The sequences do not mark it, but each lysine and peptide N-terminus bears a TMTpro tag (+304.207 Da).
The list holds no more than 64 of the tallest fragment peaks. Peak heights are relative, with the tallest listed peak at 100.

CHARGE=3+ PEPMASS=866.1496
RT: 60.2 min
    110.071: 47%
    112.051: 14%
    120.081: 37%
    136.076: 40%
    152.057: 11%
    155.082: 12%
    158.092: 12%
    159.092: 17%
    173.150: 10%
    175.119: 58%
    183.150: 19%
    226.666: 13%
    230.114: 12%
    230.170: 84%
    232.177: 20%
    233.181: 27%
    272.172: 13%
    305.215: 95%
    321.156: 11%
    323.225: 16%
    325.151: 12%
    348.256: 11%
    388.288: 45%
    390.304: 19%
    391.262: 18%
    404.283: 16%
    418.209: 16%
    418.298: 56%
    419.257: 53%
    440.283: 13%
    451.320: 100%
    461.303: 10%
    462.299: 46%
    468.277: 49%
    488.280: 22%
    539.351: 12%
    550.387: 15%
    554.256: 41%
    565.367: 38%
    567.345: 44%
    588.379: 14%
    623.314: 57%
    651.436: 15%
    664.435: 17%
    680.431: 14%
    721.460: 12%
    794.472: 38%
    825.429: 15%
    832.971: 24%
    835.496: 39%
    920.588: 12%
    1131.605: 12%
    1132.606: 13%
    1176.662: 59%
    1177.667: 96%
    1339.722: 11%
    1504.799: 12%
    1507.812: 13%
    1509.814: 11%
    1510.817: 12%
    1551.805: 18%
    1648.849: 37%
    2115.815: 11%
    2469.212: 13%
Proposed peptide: LFVGNLPPDITEEEMRK
Estimated probability: 99%
Modified residues: only the fixed ones
Calculated monoisotopic mass: 2595.4228 Da
Mass error: +1.6 ppm
Explained intensity: 28%
Measured neutral mass: 2595.427 Da
Order not shown by the fragments: P8-D9, I10-R16
Peaks accounted for:
* 451.32 = y1+
* 1339.72 = y8+
* 1551.81 = y10+
* 1648.85 = y11+
* 418.30 = b1+
* 565.37 = b2+
* 664.44 = b3+
* 721.46 = b4+
* 835.50 = b5+
* 390.30 = a1+
* 418.21 = int(FVGN)
* 120.08 = Imm-F
* 305.22 = tag ion

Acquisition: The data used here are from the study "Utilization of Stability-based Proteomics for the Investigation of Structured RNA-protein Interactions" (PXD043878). Species sampled: Homo sapiens. Experimental condition: strain: LNCaP; material: nuclear lysate. The proteins underwent trypsin digestion. MS instrument: Orbitrap Exploris 480 | fragmentation: HCD.